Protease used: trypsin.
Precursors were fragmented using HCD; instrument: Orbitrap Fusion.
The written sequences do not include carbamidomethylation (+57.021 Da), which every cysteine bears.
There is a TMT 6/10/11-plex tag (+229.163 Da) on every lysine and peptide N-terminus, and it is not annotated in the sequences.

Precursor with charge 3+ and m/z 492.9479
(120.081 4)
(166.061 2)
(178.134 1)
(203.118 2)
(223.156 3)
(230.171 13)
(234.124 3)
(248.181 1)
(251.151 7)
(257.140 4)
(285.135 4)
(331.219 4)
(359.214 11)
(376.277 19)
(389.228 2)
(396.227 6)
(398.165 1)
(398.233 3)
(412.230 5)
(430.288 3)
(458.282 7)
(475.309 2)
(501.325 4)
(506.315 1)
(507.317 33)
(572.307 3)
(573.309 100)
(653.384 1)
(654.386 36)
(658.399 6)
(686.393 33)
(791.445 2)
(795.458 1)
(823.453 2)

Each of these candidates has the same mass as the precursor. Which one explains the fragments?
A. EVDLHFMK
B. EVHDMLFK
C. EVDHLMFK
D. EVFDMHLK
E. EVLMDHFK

Answer: A

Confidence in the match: near certain
Fragment assignments:
120.081 imm(F)
223.156 int LH-CO
230.171 whole tag
251.151 int LH
257.140 int HF-CO
285.135 int HF
331.219 a1
359.214 b1
376.277 y1
396.227 y4 2+
412.230 b5 2+
430.288 a2
458.282 b2
507.317 y2
573.309 b3
654.386 y3
658.399 a4
686.393 b4
791.445 y4
795.458 a5
823.453 b5